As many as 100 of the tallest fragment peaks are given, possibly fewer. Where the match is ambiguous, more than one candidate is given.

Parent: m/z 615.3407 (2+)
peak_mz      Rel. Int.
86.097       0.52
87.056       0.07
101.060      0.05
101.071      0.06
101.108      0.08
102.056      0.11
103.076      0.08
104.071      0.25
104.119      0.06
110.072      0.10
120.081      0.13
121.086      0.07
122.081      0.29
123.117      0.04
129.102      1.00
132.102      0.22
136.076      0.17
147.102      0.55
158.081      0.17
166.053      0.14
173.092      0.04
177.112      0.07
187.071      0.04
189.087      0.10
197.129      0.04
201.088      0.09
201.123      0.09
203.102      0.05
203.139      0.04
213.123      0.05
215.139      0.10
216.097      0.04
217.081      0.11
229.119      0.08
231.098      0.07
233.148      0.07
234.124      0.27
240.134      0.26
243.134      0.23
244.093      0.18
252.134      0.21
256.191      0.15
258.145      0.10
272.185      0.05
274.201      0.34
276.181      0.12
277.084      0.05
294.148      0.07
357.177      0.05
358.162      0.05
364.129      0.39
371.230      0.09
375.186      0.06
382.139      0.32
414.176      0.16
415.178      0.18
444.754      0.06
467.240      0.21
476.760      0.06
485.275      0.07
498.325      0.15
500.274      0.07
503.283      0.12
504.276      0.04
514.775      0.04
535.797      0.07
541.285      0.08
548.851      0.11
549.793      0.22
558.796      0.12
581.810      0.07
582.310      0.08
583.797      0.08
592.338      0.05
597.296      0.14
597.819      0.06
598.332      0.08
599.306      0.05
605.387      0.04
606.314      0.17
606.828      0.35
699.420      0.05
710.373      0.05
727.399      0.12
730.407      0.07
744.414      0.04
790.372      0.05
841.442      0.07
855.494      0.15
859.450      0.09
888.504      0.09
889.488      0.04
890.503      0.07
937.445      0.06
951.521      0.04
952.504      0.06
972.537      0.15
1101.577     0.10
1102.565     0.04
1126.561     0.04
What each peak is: y1 +L = 132.102 | y3 +NE = 375.186 | y4 +K = 503.283 | y6 +NL = 730.407 | y7 +E = 859.450 | y8 +I = 972.537 | y9 +E = 1101.577 | b2 +KE = 258.145 | b3 +I = 371.230 | b4 +E = 500.274 | b6 +NL = 727.399 | b7 +K = 855.494 | b8^2 +N = 485.275 | b9^2 +E = 549.793 | y2-18 = 243.134 | y3-18 = 357.177 | y3-17 = 358.162 | y7-18 = 841.442 | b2-18 = 240.134 | b6-17 = 710.373 | b8-18 = 951.521 | b8-17 = 952.504 | b8-17^2 = 476.760 | b9-17^2 = 541.285 | a1 = 101.108 | p-17^2 = 606.828 | imm L/I = 86.097 | imm N = 87.056 | imm E = 102.056
Potential peptides: {"KEIENLKNEL": "99%"}
Monoisotopic mass: 1228.6663 Da | Mass error: +0.4 ppm | Bond coverage: 8 of 9 | From protein: GRIP and coiled-coil domain-containing protein 2 (GCC2, Q8IWJ2) | Position in protein: 129-138 | Organism: Homo sapiens | Residues the ladder does not order: N5-L6

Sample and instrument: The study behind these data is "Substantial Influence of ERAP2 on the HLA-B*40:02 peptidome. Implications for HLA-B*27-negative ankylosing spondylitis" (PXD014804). The sample is from Homo sapiens. Experimental condition: strain: HMy2.C1R transfected with HLA-B*40:02; material: B lymphoblastoid cells; extract: HLA class I-bound peptides (W6/32 immunoaffinity, acid elution). Note that the peptides were measured with no protease digestion. Note that the data were acquired on Q Exactive with HCD fragmentation.